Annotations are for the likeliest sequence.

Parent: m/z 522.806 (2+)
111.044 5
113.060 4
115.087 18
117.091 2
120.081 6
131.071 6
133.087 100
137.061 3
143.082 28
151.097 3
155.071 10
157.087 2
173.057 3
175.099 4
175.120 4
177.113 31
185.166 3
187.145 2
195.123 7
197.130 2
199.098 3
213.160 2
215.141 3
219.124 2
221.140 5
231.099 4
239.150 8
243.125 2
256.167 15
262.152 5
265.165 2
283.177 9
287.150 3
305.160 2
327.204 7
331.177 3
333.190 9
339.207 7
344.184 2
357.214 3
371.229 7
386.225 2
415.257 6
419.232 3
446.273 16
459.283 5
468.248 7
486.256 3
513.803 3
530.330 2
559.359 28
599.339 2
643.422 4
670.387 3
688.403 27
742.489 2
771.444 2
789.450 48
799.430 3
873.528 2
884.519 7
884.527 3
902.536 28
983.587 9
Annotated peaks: 175.120 y1, 262.152 y2, 333.190 y3, 446.273 y4, 559.359 y5, 688.403 y6, 789.450 y7, 902.536 y8, 143.082 b1, 256.167 b2, 357.214 b3, 486.256 b4, 599.339 b5, 670.387 y6-H2O, 771.444 y7-H2O, 386.225 y7-H2O^2, 884.519 y8-H2O, 339.207 b3-H2O, 468.248 b4-H2O, 115.087 a1, 513.803 prec-H2O^2, 187.145 internal LT-CO, 197.130 internal LT-H2O, 215.141 internal LT, 231.099 internal TE, 344.184 internal LTE
Sequence: [Carbamyl]-VLTEIIASR
Estimated probability: 80%

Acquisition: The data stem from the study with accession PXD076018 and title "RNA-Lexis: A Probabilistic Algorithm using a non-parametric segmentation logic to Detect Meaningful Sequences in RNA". Species of origin: Homo sapiens. Enzymatic digestion was performed using trypsin. The data come from Orbitrap Exploris 480. Where isotope peaks gave a fragment's charge, it was converted to its singly charged m/z.